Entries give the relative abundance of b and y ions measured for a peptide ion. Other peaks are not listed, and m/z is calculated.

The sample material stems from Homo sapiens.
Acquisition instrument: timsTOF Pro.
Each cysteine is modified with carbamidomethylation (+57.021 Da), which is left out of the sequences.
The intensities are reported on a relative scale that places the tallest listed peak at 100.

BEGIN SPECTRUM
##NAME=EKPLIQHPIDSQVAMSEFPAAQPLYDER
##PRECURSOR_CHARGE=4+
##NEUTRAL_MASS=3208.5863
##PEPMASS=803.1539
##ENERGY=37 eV
mz	Relative	ion
304.162	100.0	y(2)
419.188	56.9	y(3)
423.745	74.8	b(7)^2+
580.291	52.1	y(10)^2+
581.366	56.9	b(5)
582.252	69.1	y(4)
629.843	90.2	b(11)^2+
693.872	89.5	b(12)^2+
695.336	52.8	y(5)
743.407	100.0	b(13)^2+
778.925	91.1	b(14)^2+
792.389	45.5	y(6)
844.445	74.0	b(15)^2+
887.961	74.8	b(16)^2+
920.447	46.3	y(7)
952.483	69.1	b(17)^2+
991.484	39.0	y(8)
1026.017	72.4	b(18)^2+
1074.543	7.3	b(19)^2+
1159.574	73.2	y(10)
END SPECTRUM

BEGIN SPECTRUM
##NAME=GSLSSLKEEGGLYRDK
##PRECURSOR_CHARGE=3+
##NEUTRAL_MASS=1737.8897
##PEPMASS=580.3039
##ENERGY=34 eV
mz	Relative	ion
376.208	100.0	y(6)^2+
418.241	44.4	y(3)
545.293	41.0	b(6)
581.304	84.7	y(4)
597.809	88.9	y(10)^2+
654.351	46.5	y(11)^2+
694.388	33.3	y(5)
697.867	73.6	y(12)^2+
741.383	16.7	y(13)^2+
751.410	66.7	y(6)
797.925	77.1	y(14)^2+
802.430	37.5	b(8)
808.431	77.1	y(7)
931.473	28.5	b(9)
937.474	52.8	y(8)
1066.516	52.1	y(9)
1194.611	57.6	y(10)
END SPECTRUM

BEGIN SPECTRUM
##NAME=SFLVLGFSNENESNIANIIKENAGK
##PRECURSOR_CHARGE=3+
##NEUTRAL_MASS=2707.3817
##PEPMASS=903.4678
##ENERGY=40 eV
mz	Relative	ion
348.192	61.1	b(3)
447.260	75.2	b(4)
560.344	100.0	b(5)
617.366	82.3	b(6)
686.383	60.2	y(13)^2+
750.904	84.1	y(14)^2+
759.436	72.6	y(7)
972.985	62.0	y(18)^2+
1046.519	55.8	y(19)^2+
1075.030	77.9	y(20)^2+
1131.572	92.9	y(21)^2+
1181.106	56.6	y(22)^2+
1371.759	19.5	y(13)
1500.802	81.4	y(14)
END SPECTRUM

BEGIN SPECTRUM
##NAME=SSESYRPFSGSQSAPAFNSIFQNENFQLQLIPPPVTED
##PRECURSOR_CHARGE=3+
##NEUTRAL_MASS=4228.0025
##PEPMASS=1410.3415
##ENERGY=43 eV
mz	Relative	ion
560.256	68.0	y(5)
657.291	68.0	b(12)^2+
657.309	90.3	y(6)
754.362	100.0	y(7)
954.432	35.0	b(8)
980.530	64.1	y(9)
1625.247	67.0	b(29)^2+
END SPECTRUM

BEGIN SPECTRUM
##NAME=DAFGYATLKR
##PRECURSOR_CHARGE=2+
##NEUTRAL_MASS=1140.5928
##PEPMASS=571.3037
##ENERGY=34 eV
mz	Relative	ion
334.140	87.2	b(3)
416.298	41.9	y(3)
517.346	48.7	y(4)
588.383	69.2	y(5)
751.446	53.9	y(6)
808.468	100.0	y(7)
955.536	70.1	y(8)
END SPECTRUM

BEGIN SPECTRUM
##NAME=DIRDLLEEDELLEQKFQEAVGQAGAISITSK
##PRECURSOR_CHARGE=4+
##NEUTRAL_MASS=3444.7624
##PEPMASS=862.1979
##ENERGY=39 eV
mz	Relative	ion
335.193	62.5	y(3)
448.277	31.3	y(4)
516.788	23.6	y(11)^2+
535.309	46.7	y(5)
550.267	59.5	b(9)^2+
613.330	34.9	b(5)
648.393	41.0	y(6)
671.330	49.7	b(11)^2+
726.414	53.3	b(6)
776.451	50.8	y(8)
792.394	25.1	b(13)^2+
847.488	32.8	y(9)
855.457	36.9	b(7)
920.470	54.3	b(15)^2+
975.547	24.1	y(10)
984.500	36.4	b(8)
994.005	34.9	b(16)^2+
996.523	55.9	y(19)^2+
1032.568	27.7	y(11)
1053.066	100.0	y(20)^2+
1058.034	56.4	b(17)^2+
1099.527	15.4	b(9)
1109.608	29.2	y(21)^2+
1122.555	45.1	b(18)^2+
1131.637	11.3	y(12)
1158.074	43.6	b(19)^2+
1207.608	46.1	b(20)^2+
1231.642	29.2	y(23)^2+
1341.653	16.4	b(11)
1583.780	40.0	b(13)
END SPECTRUM

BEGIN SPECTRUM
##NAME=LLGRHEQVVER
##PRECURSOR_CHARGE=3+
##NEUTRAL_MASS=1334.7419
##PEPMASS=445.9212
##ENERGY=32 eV
mz	Relative	ion
403.230	57.5	y(3)
448.733	39.4	y(7)^2+
502.298	38.6	y(4)
555.294	93.7	y(9)^2+
611.836	74.0	y(10)^2+
630.357	59.0	y(5)
706.399	15.7	b(6)
759.400	100.0	y(6)
896.458	41.7	y(7)
1222.665	7.1	y(10)
END SPECTRUM

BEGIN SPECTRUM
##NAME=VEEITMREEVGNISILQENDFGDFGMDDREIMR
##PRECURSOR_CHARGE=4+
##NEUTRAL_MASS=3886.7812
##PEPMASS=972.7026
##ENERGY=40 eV
mz	Relative	ion
608.798	56.7	b(10)^2+
637.308	100.0	b(11)^2+
694.330	31.3	b(12)^2+
721.314	73.3	y(12)^2+
750.872	36.7	b(13)^2+
794.388	55.3	b(14)^2+
852.361	83.3	y(14)^2+
909.383	71.3	y(15)^2+
973.904	68.7	y(16)^2+
1037.933	38.7	y(17)^2+
1094.475	43.3	y(18)^2+
1117.519	37.3	b(9)
1216.588	27.3	b(10)
1273.609	47.3	b(11)
1387.652	43.3	b(12)
END SPECTRUM

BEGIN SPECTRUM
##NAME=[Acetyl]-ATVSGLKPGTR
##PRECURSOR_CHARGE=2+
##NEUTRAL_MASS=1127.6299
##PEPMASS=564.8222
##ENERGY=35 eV
mz	Relative	ion
215.103	100.0	b(2)
671.420	25.6	y(6)
728.441	24.1	y(7)
914.542	35.2	y(9)
1015.589	25.1	y(10)
END SPECTRUM

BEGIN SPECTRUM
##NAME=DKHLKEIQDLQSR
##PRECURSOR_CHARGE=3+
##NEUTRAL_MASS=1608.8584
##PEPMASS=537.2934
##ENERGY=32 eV
mz	Relative	ion
244.129	47.6	b(2)
390.210	100.0	y(3)
432.751	65.5	b(7)^2+
494.272	46.4	b(4)
496.780	61.9	b(8)^2+
503.294	56.0	y(4)
615.346	5.4	y(10)^2+
618.321	47.0	y(5)
622.367	56.0	b(5)
746.379	50.0	y(6)
751.410	31.5	b(6)
859.463	32.7	y(7)
988.506	38.7	y(8)
992.552	34.5	b(8)
END SPECTRUM

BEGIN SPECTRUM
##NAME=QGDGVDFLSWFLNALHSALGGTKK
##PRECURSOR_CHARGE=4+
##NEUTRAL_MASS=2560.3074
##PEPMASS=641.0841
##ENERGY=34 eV
mz	Relative	ion
275.208	60.2	y(2)
433.277	45.6	y(4)
541.819	42.2	y(11)^2+
572.231	52.4	b(6)
598.841	55.8	y(12)^2+
655.383	63.1	y(13)^2+
719.299	29.1	b(7)
728.917	29.1	y(14)^2+
761.452	12.1	y(8)
821.957	50.5	y(15)^2+
832.384	34.5	b(8)
865.473	100.0	y(16)^2+
898.510	68.5	y(9)
919.416	23.3	b(9)
1011.595	27.7	y(10)
1196.675	34.0	y(12)
END SPECTRUM

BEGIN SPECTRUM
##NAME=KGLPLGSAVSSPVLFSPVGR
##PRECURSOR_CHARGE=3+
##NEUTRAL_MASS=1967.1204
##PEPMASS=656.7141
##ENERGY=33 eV
mz	Relative	ion
214.634	96.5	y(4)^2+
428.262	49.1	y(4)
515.294	43.1	y(5)
529.803	100.0	y(10)^2+
653.398	56.1	b(7)
662.362	90.5	y(6)
724.435	46.6	b(8)
727.424	50.9	b(15)^2+
775.446	89.6	y(7)
823.504	68.9	b(9)
874.515	48.3	y(8)
910.536	56.1	b(10)
971.567	95.7	y(9)
997.568	80.2	b(11)
1094.620	69.8	b(12)
END SPECTRUM

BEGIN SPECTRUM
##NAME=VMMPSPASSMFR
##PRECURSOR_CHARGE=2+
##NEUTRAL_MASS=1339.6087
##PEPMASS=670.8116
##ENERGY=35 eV
mz	Relative	ion
453.228	65.2	y(3)
540.260	79.4	y(4)
627.292	100.0	y(5)
698.329	6.4	y(6)
795.382	61.7	y(7)
882.414	65.2	y(8)
979.467	52.5	y(9)
1110.507	68.8	y(10)
END SPECTRUM